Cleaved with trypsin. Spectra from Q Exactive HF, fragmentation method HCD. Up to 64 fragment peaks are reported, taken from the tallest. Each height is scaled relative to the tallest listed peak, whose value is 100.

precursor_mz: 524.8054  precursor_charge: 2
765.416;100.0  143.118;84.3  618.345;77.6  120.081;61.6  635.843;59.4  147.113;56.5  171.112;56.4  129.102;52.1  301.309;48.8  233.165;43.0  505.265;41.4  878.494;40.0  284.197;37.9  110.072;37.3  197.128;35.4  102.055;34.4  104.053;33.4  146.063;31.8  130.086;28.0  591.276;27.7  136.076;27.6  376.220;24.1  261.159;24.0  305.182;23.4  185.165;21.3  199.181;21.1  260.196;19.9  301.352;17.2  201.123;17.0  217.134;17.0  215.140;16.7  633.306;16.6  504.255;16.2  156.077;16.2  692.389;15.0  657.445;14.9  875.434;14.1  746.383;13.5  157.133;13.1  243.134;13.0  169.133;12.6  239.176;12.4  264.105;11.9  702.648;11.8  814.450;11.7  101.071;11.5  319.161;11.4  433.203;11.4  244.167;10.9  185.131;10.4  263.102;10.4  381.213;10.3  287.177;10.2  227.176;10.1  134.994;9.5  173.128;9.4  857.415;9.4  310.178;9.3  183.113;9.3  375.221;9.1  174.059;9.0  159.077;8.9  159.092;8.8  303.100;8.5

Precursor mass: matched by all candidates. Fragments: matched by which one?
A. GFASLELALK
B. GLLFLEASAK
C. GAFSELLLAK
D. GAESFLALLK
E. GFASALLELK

It's B: GLLFLEASAK. How many b and y ions does each candidate match? 2 for A, 9 for B, 1 for C, 2 for D and 2 for E.

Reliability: confident, 99%
Assignments: 765.416 = y7, 143.118 = a2, 618.345 = y6, 120.081 = immonium F, 147.113 = y1, 171.112 = b2, 129.102 = y1-H2O, 233.165 = int. LF-CO, 505.265 = y5, 878.494 = y8, 284.197 = b3, 102.055 = immonium E, 130.086 = y1-NH3, 376.220 = y4, 261.159 = int. LF, 305.182 = y3, 199.181 = int. LL-CO, 201.123 = y2-NH3, 215.140 = int. LE-CO, 243.134 = int. LE, 227.176 = int. LL, 159.077 = int. AS